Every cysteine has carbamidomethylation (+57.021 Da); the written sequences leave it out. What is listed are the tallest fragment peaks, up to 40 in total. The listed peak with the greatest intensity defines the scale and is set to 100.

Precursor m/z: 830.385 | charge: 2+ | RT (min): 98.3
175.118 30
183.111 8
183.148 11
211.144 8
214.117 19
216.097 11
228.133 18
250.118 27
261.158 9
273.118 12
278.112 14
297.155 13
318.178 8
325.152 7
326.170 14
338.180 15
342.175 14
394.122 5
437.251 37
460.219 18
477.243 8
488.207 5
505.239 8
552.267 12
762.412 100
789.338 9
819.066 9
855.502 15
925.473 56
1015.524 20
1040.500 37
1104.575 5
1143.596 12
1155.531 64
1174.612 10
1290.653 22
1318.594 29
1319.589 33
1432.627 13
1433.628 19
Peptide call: AGVNYDDYPLDVYR, very high
Modifications: none
Molecular formula: C75H106N18O25
Intensity explained: 75%
Backbone bonds with an ion: 9 of 13
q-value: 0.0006
Neutral mass: 1658.755 Da
Ion assignments: 762.412 y6 | 1155.531 y9 | 925.473 y7 | 1040.500 y8 | 437.251 y3 | 1319.589 y10 13C | 175.118 y1 | 1318.594 y10 | 250.118 int(NY-CO) | 214.117 int(VN) | 1433.628 y11 13C | 228.133 b3 | 338.180 y2 | 278.112 int(NY) | 326.170 int(PLD) | 342.175 b4 | 1432.627 y11 | 183.148 int(PL-CO) | 477.243 a5 | 211.144 int(PL) | 505.239 b5 | 325.152 b4-NH3 | 394.122 int(YDD) | 488.207 b5-NH3

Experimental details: Protease used: trypsin. Mass spectrometer: Q Exactive. Fragmentation method: HCD.